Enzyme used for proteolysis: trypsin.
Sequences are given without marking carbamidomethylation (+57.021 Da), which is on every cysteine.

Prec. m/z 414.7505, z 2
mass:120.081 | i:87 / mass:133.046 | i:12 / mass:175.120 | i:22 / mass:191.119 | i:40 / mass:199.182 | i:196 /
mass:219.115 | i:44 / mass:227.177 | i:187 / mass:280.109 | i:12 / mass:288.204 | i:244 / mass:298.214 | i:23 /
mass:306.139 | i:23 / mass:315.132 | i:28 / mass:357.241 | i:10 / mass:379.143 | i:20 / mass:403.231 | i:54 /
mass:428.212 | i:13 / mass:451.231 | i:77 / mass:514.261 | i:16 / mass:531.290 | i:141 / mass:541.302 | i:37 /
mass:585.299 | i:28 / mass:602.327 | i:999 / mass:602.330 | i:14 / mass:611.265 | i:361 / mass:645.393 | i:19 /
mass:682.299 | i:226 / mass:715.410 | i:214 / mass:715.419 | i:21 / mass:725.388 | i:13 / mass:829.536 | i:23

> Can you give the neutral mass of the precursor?
827.486 Da, obtained as 2 × (m/z − 1.00728).

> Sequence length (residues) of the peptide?
The peptide has 7 residues.

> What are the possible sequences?
LLAQDIR, 0.99

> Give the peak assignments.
{"175.120": "y_1", "199.182": "a_2", "227.177": "b_2", "288.204": "y_2", "298.214": "b_3", "315.132": "internal AQD", "403.231": "y_3", "428.212": "internal LAQD", "514.261": "y_4-NH3", "531.290": "y_4", "541.302": "b_5", "585.299": "y_5-NH3", "602.327": "y_5", "715.410": "y_6"}

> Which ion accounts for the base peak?
For m/z 602.327, the assignment is y_5: the last 5 residues (AQDIR), charge 1+.

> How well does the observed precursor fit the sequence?
Theory gives m/z 414.7505; the error is then -0.1 ppm.

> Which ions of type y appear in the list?
y1, y2, y3, y4, y5 and y6.